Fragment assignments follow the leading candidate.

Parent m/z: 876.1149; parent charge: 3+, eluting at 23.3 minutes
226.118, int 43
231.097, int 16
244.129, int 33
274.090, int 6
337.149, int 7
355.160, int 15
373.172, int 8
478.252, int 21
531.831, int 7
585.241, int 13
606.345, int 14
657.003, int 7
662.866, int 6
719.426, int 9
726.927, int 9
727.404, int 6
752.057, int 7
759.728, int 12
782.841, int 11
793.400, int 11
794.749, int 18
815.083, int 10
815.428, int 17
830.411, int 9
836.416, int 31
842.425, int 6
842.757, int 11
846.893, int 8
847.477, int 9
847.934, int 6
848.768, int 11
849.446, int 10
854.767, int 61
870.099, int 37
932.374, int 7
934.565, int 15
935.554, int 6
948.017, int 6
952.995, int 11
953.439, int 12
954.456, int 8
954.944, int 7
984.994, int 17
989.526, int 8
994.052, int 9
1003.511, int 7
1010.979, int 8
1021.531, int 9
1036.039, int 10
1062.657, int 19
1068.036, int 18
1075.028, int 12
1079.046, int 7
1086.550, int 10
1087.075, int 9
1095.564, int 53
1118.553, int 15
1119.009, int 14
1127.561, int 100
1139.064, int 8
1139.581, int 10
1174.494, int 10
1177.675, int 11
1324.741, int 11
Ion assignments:
* 478.252 = y4
* 606.345 = y5
* 719.426 = y6
* 934.565 = y8
* 1062.657 = y9
* 531.831 = y9++
* 1177.675 = y10
* 1324.741 = y11
* 662.866 = y11++
* 726.927 = y12++
* 948.017 = y16++
* 1021.531 = y17++
* 1079.046 = y18++
* 752.057 = y19+++
* 373.172 = b3
* 585.241 = b5
* 932.374 = b8
* 1174.494 = b10
* 782.841 = b13++
* 846.893 = b14++
* 954.456 = b16++
* 1010.979 = b17++
* 1075.028 = b18++
* 231.097 = y2-H2O
* 355.160 = b3-H2O
* 870.099 = prec-H2O+++
Matches:
  (ac)-SDKPDM(ox)AEIEKFDKSKLKKTET	high
Calculated mass: 2625.3207 Da
Precursor error: +0.8 ppm
Matched intensity: 32%
Cleavages seen: 13 of 21
Protein: Thymosin beta-4 (TMSB4X, P62328)
Residues: 2-23
Order not fixed by the main ion series: S1-K3, A7-E8, I9-E10, S15-K16, K19-T22

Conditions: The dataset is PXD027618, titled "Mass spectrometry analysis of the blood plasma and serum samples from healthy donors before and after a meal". Sample source (organism): Homo sapiens. Healthy donors gave serum before a meal and 3, 5, 7 and 9 h after a meal to follow how microbiota-derived (non-human) peptides in the bloodstream change over time after food intake. Serum peptidomes were searched against a combined human and human-microbiota protein database. Digestion enzyme: none used. Data were collected on Q Exactive HF.